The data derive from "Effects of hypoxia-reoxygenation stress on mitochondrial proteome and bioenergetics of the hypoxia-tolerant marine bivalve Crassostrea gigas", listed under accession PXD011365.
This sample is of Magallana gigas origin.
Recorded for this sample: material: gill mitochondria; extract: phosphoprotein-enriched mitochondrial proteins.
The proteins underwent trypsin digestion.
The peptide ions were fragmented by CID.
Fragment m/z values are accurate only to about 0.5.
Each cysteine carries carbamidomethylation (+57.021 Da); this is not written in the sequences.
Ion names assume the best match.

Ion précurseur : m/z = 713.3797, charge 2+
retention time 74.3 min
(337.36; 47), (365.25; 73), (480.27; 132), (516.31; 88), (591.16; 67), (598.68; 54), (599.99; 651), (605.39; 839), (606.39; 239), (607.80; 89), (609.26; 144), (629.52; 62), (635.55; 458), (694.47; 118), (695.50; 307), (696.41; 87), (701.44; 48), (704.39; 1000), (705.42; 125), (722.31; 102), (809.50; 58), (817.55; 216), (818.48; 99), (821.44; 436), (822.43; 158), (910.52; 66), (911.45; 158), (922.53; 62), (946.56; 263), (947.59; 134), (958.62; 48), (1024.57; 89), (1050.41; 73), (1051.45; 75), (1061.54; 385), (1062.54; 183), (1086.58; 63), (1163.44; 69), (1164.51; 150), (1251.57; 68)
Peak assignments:
337.36	a4
365.25	b4
480.27	b5
599.99	y10++
605.39	y5
606.39	y5 isotope
609.26	b6
635.55	y11++
722.31	b7
817.55	y7
818.48	y7 isotope
821.44	b8
822.43	b8 isotope
946.56	y8
947.59	y8 isotope
1061.54	y9
1062.54	y9 isotope
Hits:
1. GVAHDEIVPFSVR, 99%
PTMs: none | Chemical formula: C64H100N18O19 | Error: +2.5 ppm | Backbone bonds with an ion: 7 of 12 | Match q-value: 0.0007 | Stretches of unproven order: G1-V2, P9-R13